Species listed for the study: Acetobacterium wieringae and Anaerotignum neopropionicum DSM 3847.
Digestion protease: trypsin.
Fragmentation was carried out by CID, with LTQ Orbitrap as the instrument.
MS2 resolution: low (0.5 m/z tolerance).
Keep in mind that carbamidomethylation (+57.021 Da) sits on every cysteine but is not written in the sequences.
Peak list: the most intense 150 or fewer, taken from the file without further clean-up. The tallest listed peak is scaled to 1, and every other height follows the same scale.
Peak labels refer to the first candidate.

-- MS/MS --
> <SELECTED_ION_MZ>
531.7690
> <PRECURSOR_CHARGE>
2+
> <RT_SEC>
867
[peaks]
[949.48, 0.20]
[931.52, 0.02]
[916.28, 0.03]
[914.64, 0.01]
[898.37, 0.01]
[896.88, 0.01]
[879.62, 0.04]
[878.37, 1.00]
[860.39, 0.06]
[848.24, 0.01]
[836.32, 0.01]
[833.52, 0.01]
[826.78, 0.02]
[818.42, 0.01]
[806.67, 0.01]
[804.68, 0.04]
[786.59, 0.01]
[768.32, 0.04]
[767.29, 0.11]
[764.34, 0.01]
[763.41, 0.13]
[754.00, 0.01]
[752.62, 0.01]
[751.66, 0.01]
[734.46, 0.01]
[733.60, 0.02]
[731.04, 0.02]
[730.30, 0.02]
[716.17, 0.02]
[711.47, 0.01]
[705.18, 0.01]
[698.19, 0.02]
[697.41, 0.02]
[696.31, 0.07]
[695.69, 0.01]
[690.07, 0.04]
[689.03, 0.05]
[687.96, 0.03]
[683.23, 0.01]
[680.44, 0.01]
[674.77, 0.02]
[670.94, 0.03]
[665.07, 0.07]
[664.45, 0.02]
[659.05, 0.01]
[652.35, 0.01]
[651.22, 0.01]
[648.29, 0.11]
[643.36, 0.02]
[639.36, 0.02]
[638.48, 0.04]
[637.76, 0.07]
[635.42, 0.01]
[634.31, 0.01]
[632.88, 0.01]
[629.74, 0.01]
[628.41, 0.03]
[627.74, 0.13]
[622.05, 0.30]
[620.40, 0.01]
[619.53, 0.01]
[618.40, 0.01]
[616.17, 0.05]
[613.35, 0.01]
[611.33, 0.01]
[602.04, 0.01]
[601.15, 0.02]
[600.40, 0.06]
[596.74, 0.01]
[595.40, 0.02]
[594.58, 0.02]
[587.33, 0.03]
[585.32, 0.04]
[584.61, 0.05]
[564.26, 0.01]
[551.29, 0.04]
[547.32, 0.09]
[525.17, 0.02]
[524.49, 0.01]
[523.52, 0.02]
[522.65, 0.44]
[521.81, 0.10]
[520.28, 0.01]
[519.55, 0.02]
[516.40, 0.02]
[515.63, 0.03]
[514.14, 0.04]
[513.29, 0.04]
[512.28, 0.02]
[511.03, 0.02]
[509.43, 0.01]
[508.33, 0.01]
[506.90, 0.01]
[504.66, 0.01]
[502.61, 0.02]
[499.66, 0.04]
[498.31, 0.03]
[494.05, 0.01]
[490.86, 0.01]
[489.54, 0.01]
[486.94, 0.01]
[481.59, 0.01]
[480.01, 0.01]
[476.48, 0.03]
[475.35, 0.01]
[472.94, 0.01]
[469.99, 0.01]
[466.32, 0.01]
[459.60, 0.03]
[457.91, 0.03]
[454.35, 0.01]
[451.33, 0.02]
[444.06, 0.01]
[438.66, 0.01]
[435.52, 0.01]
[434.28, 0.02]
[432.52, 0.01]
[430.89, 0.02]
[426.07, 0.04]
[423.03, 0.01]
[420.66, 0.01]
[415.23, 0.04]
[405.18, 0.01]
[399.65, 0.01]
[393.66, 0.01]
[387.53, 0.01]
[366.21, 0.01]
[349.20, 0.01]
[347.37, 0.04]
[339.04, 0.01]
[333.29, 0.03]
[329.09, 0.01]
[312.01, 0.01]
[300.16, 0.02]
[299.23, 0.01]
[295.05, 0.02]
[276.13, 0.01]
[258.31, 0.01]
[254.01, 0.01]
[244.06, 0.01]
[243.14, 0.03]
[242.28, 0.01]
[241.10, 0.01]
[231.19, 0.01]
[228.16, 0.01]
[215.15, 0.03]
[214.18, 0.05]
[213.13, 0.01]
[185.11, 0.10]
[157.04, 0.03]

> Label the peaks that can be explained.
y3 +SLK (347.37), y5 +AE (547.32), y6 +T (648.29), y7 +D (763.41), y8 +D (878.37), y9 +A (949.48), b2 +IA (185.11), b3 +D (300.16), b4 +D (415.23), b6 +TA (587.33), y2-NH3 (243.14), y8-H2O (860.39), b5-H2O (498.31), precursor-H2O++ (522.65), y7 M+1 (764.34)

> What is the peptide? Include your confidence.
IADDTAESLK
Confidence in the match: 0.99
Close rivals: none found